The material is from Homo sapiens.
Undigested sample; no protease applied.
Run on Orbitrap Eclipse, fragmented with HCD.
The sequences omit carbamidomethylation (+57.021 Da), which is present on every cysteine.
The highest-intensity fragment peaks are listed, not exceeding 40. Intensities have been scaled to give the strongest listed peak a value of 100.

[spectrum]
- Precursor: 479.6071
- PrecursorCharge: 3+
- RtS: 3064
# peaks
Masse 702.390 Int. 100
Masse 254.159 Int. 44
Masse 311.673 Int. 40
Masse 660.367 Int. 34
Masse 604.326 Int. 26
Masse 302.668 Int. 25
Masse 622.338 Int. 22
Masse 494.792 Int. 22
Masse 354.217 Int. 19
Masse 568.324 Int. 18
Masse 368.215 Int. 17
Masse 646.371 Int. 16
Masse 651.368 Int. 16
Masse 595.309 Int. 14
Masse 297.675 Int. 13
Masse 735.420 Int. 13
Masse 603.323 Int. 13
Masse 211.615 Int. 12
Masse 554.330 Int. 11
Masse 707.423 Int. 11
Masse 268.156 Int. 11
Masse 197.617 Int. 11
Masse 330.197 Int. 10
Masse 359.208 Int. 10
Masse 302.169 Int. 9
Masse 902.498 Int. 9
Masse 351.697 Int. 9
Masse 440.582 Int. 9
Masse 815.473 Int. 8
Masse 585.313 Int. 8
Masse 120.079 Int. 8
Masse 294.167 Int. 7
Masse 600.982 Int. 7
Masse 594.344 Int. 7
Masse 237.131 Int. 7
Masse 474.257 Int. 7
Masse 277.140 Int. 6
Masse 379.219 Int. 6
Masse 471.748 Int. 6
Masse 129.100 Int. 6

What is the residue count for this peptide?
It contains 12 residues.

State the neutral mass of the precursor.
The neutral mass is 1435.799 Da, from (m/z − 1.00728) × 3.

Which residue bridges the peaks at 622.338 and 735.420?
Peak-to-peak difference 113.082; matches leucine or isoleucine (L/I), residue mass 113.084.

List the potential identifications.
HRQLSLPRFPSV (99%)

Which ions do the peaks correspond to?
| m/z | ion |
|---|---|
| 702.390 | y6 |
| 254.159 | internal-PR |
| 311.673 | b5^2+ |
| 660.367 | b11^2+ |
| 604.326 | b5-H2O |
| 302.668 | b5-H2O^2+ |
| 622.338 | b5 |
| 494.792 | b8^2+ |
| 568.324 | b9^2+ |
| 368.215 | b6^2+ |
| 651.368 | b11-H2O^2+ |
| 735.420 | b6 |
| 211.615 | b3^2+ |
| 707.423 | a6 |
| 268.156 | b4^2+ |
| 359.208 | b6-H2O^2+ |
| 302.169 | y3 |
| 902.498 | y8 |
| 351.697 | y6^2+ |
| 815.473 | y7 |
| 585.313 | internal-PRFPS |
| 120.079 | F immonium |
| 294.167 | b2 |
| 594.344 | a5 |
| 277.140 | b2-NH3 |

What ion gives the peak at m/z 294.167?
Assignment for m/z 294.167: b2, i.e. the first 2 residues (HR), charge 1+.

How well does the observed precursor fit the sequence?
Theoretical m/z 479.6089; mass error -3.7 ppm.

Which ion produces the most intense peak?
At m/z 702.390 the ion is y6, which denotes the last 6 residues (PRFPSV), charge 1+.